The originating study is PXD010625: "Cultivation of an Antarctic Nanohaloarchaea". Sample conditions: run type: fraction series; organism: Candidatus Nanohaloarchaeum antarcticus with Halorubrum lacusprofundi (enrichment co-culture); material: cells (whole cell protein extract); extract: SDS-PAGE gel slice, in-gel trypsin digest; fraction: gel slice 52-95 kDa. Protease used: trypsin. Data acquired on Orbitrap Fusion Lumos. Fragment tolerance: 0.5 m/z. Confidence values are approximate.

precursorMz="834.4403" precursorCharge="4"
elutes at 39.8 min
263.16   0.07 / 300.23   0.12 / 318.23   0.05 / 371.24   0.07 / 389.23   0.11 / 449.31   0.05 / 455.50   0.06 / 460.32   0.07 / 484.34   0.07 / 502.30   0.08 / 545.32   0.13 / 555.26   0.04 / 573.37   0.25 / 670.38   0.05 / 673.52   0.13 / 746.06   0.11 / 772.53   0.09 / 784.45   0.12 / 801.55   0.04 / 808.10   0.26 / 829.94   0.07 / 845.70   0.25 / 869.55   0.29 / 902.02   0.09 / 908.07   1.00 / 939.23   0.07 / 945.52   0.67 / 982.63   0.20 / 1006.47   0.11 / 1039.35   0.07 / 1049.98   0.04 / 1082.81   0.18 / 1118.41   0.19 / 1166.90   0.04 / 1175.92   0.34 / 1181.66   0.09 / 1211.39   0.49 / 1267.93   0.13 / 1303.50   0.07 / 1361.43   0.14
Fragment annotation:
y7 673.52
y8 +V 772.53
y9++ +H 455.50
y12 +SNA 1181.66
y18++ 908.07
y20++ +FD 1039.35
y21++ +S 1082.81
y22++ +A 1118.41
y22+++ 746.06
y23++ +D 1175.92
y24++ +A 1211.39
y24+++ 808.10
y25++ +L 1267.93
y25+++ 845.70
y26++ +A 1303.50
y26+++ 869.55
y28+++ +ID 945.52
b3 +STE 318.23
b4 +A 389.23
b5 +L 502.30
b8 +IDA 801.55
y23-H2O++ 1166.90
b3-H2O 300.23
b4-H2O 371.24
b5-H2O 484.34
y23+++ or b8-NH3 784.45
Match: STEALIDALADASFDRPPALVSNAHVTGLGVAR (99%)
Formula: C145H236N42O48
Error: +0.1 ppm
Bonds covered: 15 of 32
Order taken from the database: S1-E3, I6-D7, F14-D15, R16-V21, S22-A24, T27-R33